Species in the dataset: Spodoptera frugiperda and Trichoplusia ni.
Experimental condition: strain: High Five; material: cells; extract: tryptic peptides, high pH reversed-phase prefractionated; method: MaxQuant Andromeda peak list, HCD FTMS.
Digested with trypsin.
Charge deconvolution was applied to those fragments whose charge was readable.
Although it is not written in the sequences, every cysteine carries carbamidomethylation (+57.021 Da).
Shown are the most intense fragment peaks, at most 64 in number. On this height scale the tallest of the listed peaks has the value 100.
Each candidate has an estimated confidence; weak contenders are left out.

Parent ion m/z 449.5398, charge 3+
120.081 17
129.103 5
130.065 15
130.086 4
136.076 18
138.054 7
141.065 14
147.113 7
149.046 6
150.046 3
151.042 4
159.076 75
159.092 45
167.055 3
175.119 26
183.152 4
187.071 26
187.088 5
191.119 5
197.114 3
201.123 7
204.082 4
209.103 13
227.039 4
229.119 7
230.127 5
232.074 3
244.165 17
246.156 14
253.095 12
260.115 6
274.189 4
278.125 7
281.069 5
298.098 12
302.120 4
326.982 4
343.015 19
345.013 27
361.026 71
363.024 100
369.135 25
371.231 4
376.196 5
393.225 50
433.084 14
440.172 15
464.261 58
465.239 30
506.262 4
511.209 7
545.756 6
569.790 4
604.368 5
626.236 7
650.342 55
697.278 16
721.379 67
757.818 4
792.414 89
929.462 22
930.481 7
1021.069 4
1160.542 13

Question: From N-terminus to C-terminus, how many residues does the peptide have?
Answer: 12 residues in total.

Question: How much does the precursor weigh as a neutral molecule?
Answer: The expression (m/z − 1.00728) × 3 evaluates to 1345.598 Da.

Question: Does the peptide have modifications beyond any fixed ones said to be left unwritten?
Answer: No reportable modification.

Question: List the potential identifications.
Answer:
- DAACHAAWAFAR - 99%

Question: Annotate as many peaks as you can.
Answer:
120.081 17 imm(F)
129.103 5 ?
130.065 15 ?
130.086 4 ?
136.076 18 ?
138.054 7 ?
141.065 14 ?
147.113 7 ?
149.046 6 ?
150.046 3 ?
151.042 4 ?
159.076 75 a2
159.092 45 imm(W)
167.055 3 ?
175.119 26 y1
183.152 4 ?
187.071 26 b2
187.088 5 ?
191.119 5 ?
197.114 3 y3^2+
201.123 7 ?
204.082 4 internal-AC-CO
209.103 13 internal-HA
227.039 4 ?
229.119 7 ?
230.127 5 ?
232.074 3 internal-AC
244.165 17 ?
246.156 14 y2
253.095 12 ?
260.115 6 ?
274.189 4 ?
278.125 7 ?
281.069 5 ?
298.098 12 internal-CH
302.120 4 ?
326.982 4 ?
343.015 19 ?
345.013 27 ?
361.026 71 ?
363.024 100 ?
369.135 25 internal-ACH
371.231 4 ?
376.196 5 y3-NH3
393.225 50 y3
433.084 14 ?
440.172 15 internal-AACH
464.261 58 y4
465.239 30 y8^2+
506.262 4 ?
511.209 7 ?
545.756 6 ?
569.790 4 ?
604.368 5 ?
626.236 7 b6
650.342 55 y5
697.278 16 b7
721.379 67 y6
757.818 4 ?
792.414 89 y7
929.462 22 y8
930.481 7 ?
1021.069 4 ?
1160.542 13 y10

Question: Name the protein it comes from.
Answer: Tubulin-specific chaperone D (LOC113500838, A0A7E5WAT0, Trichoplusia ni), residues 460 to 471.

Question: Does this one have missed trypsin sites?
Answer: No, none.

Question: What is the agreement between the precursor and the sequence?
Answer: m/z (calc) = 449.5401; error = -0.8 ppm.